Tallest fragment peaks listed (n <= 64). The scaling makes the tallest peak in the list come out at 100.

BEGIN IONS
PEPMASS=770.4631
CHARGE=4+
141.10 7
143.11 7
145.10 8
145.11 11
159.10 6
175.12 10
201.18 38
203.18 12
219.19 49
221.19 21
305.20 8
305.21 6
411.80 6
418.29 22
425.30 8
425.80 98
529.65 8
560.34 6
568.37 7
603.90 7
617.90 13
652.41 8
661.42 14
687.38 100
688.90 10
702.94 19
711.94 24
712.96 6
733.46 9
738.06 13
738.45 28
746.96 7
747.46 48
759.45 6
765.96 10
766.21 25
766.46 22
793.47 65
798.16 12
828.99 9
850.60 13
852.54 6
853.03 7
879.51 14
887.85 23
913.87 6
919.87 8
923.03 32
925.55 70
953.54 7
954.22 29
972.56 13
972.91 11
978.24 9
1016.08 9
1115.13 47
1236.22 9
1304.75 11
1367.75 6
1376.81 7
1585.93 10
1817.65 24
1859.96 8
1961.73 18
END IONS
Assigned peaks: 175.12 = y1; 305.21 = whole tag; 418.29 = b1; 425.80 = b2++; 560.34 = y8++; 568.37 = b5++; 617.90 = b6++; 652.41 = b7-H2O++; 661.42 = b7++; 687.38 = y7; 702.94 = b8-H2O++; 711.94 = b8++; 738.45 = b9-H2O++; 747.46 = b9++; 765.96 = p-H2O++++; 766.21 = p-NH3++++; 766.46 = p-NH3++++ 13C; 793.47 = y13++; 798.16 = b15+++; 828.99 = y14++; 850.60 = b2; 879.51 = y15++; 887.85 = y21+++; 923.03 = y16++; 972.56 = y17++; 1016.08 = y18++; 1115.13 = y20++; 1304.75 = y10; 1585.93 = y13
Top candidate: (itraq8)-LK(itraq8)PTSVSTAPIAGQK(itraq8)PGTSGLR, 0.99
Chemical formula: C115[13C]21H236N37[15N]3O39; Calculated monoisotopic mass: 3077.8329 Da; Explained intensity: 60%; Backbone bonds with an ion: 12 of 21; Order taken from the database: P3-T4, P10-A12, G13-Q14, P16-L21

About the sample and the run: organism=Phaeodactylum tricornutum. Data acquired on LTQ Orbitrap Velos.